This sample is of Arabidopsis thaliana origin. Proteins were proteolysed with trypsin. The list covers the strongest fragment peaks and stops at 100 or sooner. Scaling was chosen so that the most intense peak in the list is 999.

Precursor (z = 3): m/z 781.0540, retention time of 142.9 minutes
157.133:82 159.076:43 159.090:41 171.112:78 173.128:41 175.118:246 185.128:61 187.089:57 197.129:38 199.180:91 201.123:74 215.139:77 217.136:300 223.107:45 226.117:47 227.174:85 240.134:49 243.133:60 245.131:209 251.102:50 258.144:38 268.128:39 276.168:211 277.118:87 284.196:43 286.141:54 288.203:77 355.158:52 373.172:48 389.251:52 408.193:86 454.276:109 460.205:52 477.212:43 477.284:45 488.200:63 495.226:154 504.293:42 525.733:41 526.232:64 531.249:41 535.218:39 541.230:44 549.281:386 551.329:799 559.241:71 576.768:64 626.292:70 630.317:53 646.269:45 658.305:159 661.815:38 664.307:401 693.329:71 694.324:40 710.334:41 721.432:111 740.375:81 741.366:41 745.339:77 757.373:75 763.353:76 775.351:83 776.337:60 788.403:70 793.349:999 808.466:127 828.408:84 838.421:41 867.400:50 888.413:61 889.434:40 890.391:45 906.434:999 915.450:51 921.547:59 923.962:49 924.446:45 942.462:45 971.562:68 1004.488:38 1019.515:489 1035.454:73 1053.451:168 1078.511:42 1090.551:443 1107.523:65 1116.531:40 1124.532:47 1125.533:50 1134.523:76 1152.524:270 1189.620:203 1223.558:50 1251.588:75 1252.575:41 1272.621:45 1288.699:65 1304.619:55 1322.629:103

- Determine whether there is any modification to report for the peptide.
  Yes, the peptide carries deamidation on N9 and carbamidomethylation on C18.

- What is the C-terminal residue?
  R, that is, arginine.

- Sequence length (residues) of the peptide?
  Peptide length = 21 residues.

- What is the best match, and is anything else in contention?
  MLYSPTSSN[Deamidated]AVVAILEDC[Carbamidomethyl]TIR, very likely, 95%

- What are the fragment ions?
  y6 793.35 | y7 906.43 | y8 1019.52 | y9 1090.55 | y5 664.31 | y4 549.28 | a2 217.14 | b11 1152.52 | y1 175.12 | b2 245.13 | y10 1189.62 | b10 1053.45 | b4 495.23 | b13 1322.63 | int IL-CO 199.18 | b3 408.19 | int IL 227.17 | int AI-CO 157.13 | int AV 171.11 | y2 288.20 | int TI 215.14 | b11-H2O 1134.52 | b12 1251.59 | b10-H2O 1035.45 | b6 693.33 | y11 1288.70 | int PTSSN[Deamidated] 488.20 | int AI 185.13 | int LE 243.13 | b13-H2O 1304.62 | int SPT 286.14 | y3 389.25 | y17-NH3 2+ 915.45 | int YS 251.10 | a11 isotope 1125.53 | y17 2+ 923.96 | int SPTS 373.17 | a11 1124.53 | int YS-CO 223.11 | int VAI 284.20 | b4-H2O 477.21 | int SPT-H2O 268.13 | int TI-H2O 197.13

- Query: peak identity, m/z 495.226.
  The ion b4 gives the peak at m/z 495.226; it corresponds to the first 4 residues (MLYS), charge 1+.

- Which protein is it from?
  Transducin/WD40 repeat-like superfamily protein (TWD40-1, F4J0P2), residues 67 to 87 (not unique: other genes encoding it, 5).

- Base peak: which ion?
  The peak at m/z 793.349 belongs to y6, i.e. the last 6 residues (EDCTIR), charge 1+.

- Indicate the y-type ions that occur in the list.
  y1, y2, y3, y4, y5, y6, y7, y8, y9, y10, y11 and y17.